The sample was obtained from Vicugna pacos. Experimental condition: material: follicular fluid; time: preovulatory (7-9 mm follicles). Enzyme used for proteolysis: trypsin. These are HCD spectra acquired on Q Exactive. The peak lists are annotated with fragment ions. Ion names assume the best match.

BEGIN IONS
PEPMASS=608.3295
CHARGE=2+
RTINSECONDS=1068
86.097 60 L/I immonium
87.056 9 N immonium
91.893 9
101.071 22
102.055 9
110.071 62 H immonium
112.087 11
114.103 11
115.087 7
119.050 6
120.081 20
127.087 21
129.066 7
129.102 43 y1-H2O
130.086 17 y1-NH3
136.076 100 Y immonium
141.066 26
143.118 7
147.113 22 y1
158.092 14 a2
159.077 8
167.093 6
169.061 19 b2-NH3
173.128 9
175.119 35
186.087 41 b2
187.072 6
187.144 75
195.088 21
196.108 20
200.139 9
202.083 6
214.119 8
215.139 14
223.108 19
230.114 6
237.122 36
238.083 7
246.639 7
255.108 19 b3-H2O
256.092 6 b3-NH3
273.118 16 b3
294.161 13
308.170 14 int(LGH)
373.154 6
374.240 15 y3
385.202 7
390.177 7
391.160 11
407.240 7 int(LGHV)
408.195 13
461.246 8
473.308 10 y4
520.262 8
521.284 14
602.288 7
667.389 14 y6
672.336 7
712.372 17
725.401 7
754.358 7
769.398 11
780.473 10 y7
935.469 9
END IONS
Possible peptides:
1. ANSYLGHVNIK (0.99)
Chemical formula: C54H86N16O16 | Intensity explained: 45% | Cleavages seen: 7 of 10 | Taxon: Vicugna pacos | Order taken from the database: A1-N2, G6-H7, N9-I10